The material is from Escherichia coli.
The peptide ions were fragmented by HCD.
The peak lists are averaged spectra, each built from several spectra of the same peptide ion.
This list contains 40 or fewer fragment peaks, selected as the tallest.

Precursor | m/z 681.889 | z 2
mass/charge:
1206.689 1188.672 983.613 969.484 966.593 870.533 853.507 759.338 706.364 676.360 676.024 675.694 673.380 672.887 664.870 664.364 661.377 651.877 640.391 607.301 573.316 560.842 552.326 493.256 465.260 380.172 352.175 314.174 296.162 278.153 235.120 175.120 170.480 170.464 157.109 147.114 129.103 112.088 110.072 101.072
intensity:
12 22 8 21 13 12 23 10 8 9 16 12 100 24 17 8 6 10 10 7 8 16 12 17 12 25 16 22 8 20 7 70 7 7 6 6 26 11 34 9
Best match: GGQHLNVNVLRR (prob. 0.99)
Modifications: none | Molecular formula: C57H99N23O16 | Monoisotopic mass: 1361.7640 Da | From protein: Autonomous glycyl radical cofactor (grcA, P68066) | Residues: 69-80 | Residues the ladder does not order: G1-Q3, N8-R11
Peak identities: prec-NH3^2 at 673.38; y1 at 175.12; Imm-H at 110.07; b4 at 380.17; prec-H2O^2 at 672.89; y7-NH3 at 853.51; b11 at 1188.67; b5 at 493.26; a4 at 352.18; y9^2 at 560.84; y8-NH3 at 966.59; a5 at 465.26; y7 at 870.53; y9-NH3^2 at 552.33; Imm-R-NH3 at 112.09; y5-NH3 at 640.39; Imm-Q at 101.07; y8 at 983.61; b7 at 706.36; b6 at 607.30; y1-H2O at 157.11